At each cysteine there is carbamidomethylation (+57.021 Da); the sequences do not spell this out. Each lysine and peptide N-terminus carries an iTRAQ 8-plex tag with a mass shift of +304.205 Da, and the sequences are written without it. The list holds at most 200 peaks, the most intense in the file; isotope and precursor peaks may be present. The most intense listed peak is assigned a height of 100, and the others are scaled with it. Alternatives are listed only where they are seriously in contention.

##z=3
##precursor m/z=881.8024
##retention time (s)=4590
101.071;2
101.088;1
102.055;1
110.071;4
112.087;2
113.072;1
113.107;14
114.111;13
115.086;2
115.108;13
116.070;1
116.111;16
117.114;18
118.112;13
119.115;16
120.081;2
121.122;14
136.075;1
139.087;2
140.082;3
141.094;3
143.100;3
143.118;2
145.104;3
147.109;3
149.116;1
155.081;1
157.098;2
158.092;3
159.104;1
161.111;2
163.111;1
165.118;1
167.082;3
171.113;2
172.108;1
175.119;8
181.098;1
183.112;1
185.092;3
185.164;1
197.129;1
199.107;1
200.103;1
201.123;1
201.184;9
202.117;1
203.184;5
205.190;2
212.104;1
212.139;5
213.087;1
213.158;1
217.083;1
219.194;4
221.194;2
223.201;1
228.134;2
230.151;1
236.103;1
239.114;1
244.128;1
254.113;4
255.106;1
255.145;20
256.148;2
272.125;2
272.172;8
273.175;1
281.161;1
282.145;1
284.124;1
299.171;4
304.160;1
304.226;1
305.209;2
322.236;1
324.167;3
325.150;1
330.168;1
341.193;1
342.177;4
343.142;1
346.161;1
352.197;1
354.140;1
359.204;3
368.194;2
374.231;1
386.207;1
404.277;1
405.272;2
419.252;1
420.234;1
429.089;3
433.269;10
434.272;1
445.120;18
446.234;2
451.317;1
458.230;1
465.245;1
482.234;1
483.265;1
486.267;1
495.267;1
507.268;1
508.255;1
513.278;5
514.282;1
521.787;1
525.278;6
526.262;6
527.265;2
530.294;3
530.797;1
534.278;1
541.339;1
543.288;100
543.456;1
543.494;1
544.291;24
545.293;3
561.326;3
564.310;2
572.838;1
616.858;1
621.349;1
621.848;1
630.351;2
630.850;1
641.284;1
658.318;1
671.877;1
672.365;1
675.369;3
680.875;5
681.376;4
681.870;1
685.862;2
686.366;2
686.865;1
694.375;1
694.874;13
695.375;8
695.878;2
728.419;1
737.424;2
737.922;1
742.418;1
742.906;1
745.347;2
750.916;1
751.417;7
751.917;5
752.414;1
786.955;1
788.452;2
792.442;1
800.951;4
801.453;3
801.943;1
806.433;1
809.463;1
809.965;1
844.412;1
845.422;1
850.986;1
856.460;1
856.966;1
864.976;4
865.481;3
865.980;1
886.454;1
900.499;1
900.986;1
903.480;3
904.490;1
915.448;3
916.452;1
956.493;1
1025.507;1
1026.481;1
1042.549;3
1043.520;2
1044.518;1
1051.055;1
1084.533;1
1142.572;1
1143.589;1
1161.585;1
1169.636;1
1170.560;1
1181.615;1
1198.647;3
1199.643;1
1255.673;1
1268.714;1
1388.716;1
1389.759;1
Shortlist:
- QQNLDRLSELVQAVSDPSSPR 0.99
Modifications: only the fixed ones | Monoisotopic mass: 2642.3931 Da | Precursor error: -2.9 ppm | Intensity explained: 74% | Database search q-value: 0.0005 | Source protein: Tripeptidyl-peptidase 1 (Tpp1, Q9EQV6) | Position in protein: 55-75 | Precursor neutral mass: 2642.385 Da
Peak identities: 175.119 y1; 272.172 y2; 359.204 y3; 446.234 y4; 543.288 y5; 658.318 y6; 745.347 y7; 844.412 y8; 915.448 y9; 458.230 y9^2; 1043.520 y10; 1142.572 y11; 1255.673 y12; 433.269 b1; 561.326 b2; 675.369 b3; 788.452 b4; 903.480 b5; 530.294 b6^2; 630.351 b8^2; 694.874 b9^2; 751.417 b10^2; 800.951 b11^2; 864.976 b12^2; 900.499 b13^2; 1051.055 b16^2; 158.092 y1-NH3; 255.145 y2-NH3; 341.193 y3-H2O; 342.177 y3-NH3; 525.278 y5-H2O; 526.262 y5-NH3; 641.284 y6-NH3; 1025.507 y10-H2O; 1026.481 y10-NH3; 886.454 b5-NH3; 1042.549 b6-NH3; 521.787 b6-NH3^2; 621.349 b8-H2O^2; 685.862 b9-H2O^2; 686.366 b9-NH3^2; 742.418 b10-H2O^2; 742.906 b10-NH3^2; 792.442 b11-NH3^2; 856.460 b12-NH3^2; 405.272 a1; 143.118 int. AV-CO; 157.098 int. PS-CO; 167.082 int. PS-H2O; 171.113 int. AV; 172.108 int. QA-CO; 183.112 int. LS-H2O; 185.092 int. PS; 185.164 int. LV-CO; 200.103 int. QA; 201.123 int. LS; 213.087 int. DP; 213.158 int. LV; 217.083 int. SE; 228.134 int. NL; 254.113 int. PSS-H2O; 272.125 int. PSS; 299.171 int. VQA; 330.168 int. LSE; 386.207 int. QAVS; 486.267 int. RLSE; 101.071 Q immonium; 102.055 E immonium; 112.087 R-NH3 immonium; 305.209 cleaved tag; 113.107 tag reporter; 114.111 tag reporter; 115.108 tag reporter; 116.111 tag reporter; 117.114 tag reporter; 118.112 tag reporter; 119.115 tag reporter; 121.122 tag reporter; 256.148 y2-NH3 isotope; 273.175 y2 isotope; 434.272 b1 isotope; 527.265 y5-NH3 isotope; 530.797 b6^2 isotope; 544.291 y5 isotope; 545.293 y5 2nd isotope; 621.848 b8-H2O^2 isotope; 630.850 b8^2 isotope; 686.865 b9-NH3^2 isotope; 695.375 b9^2 isotope; 695.878 b9^2 2nd isotope; 751.917 b10^2 isotope; 752.414 b10^2 2nd isotope; 801.453 b11^2 isotope; 801.943 b11^2 2nd isotope; 845.422 y8 isotope; 856.966 b12-NH3^2 isotope; 865.481 b12^2 isotope; 865.980 b12^2 2nd isotope; 900.986 b13^2 isotope; 904.490 b5 isotope; 916.452 y9 isotope; 1044.518 y10 isotope; 1143.589 y11 isotope

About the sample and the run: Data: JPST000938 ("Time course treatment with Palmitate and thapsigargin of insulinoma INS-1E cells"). Sampled organism(s): Rattus rattus. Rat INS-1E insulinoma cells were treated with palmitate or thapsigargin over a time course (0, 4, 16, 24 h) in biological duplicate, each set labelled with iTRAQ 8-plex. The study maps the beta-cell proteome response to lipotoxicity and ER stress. Experimental condition: material: INS-1E insulinoma cells; strain: INS-1E. Protein digestion was performed with trypsin. Setup: LTQ Orbitrap Velos, HCD.